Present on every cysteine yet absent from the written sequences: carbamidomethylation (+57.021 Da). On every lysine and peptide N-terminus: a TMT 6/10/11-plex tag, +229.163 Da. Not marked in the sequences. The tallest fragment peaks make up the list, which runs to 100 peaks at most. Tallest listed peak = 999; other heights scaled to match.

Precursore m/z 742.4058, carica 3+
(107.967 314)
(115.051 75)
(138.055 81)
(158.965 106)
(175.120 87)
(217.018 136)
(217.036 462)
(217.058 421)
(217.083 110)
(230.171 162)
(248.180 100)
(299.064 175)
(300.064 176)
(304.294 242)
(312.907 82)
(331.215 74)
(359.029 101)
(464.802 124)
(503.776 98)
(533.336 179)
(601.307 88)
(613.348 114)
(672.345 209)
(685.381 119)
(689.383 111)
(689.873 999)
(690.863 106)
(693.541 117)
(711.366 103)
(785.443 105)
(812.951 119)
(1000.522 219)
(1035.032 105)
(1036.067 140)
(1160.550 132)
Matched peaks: y1+ +R at 175.120; y6+ at 601.307; y7+ +A at 672.345; y10+ +NTI at 1000.522; y11+ +C at 1160.550; b4++ at 464.802; b5++ +H at 533.336; b6++ +C at 613.348; b10++ at 812.951; intact tag at 230.171
Best candidate: KNNIHCNTIAPNAGSR
How sure: 90%
Modified residues: only the fixed ones | Formula: C87[13C]8H159N29[15N]2O28S | Bond coverage: 6 of 15 | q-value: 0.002 | From protein: Peroxisomal multifunctional enzyme type 2 (Hsd17b4, P97852) | Residues: 184-199 | Species: Rattus norvegicus

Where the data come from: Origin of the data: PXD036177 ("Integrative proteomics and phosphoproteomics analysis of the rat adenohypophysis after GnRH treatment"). Species: Rattus norvegicus. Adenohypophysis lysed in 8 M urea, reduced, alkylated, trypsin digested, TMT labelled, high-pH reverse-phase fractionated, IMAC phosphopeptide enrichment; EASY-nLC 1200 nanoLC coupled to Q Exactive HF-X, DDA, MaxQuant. Sample details: material: adenohypophysis; multiplexed conditions: negative control and GnRH (gonadorelin) treated. The protein sample was treated with trypsin for digestion. Fragmentation was carried out by HCD.